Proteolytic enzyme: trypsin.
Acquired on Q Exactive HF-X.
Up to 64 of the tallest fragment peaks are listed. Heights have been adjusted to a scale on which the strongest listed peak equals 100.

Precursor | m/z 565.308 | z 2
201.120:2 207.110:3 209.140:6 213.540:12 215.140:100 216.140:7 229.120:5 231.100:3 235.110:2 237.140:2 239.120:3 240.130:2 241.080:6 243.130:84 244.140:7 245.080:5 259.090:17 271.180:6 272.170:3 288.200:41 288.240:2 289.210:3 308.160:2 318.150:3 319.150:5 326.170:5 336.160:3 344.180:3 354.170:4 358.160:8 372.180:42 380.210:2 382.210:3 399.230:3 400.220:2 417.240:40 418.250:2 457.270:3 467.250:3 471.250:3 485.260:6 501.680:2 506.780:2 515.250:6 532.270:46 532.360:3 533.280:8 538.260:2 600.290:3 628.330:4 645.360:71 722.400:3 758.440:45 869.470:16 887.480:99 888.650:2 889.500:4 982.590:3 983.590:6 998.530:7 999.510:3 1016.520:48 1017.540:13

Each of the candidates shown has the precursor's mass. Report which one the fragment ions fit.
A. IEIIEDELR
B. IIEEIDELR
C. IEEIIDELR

Answer: C

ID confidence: confident
Annotation:
- 215.14: a2+
- 887.48: y7+
- 243.13: b2+
- 645.36: y5+
- 1016.52: y8+
- 532.27: y4+
- 758.44: y6+
- 372.18: b3+
- 288.20: y2+
- 417.24: y3+
- 259.09: internal EE
- 869.47: y7-H2O+
- 358.16: internal IDE
- 998.53: y8-H2O+
- 515.25: y4-NH3+
- 271.18: y2-NH3+
- 241.08: internal EE-H2O
- 485.26: b4+
- 628.33: y5-NH3+
- 354.17: b3-H2O+
- 399.23: y3-H2O+
- 467.25: b4-H2O+
- 999.51: y8-NH3+
- 344.18: a3+
- 400.22: y3-NH3+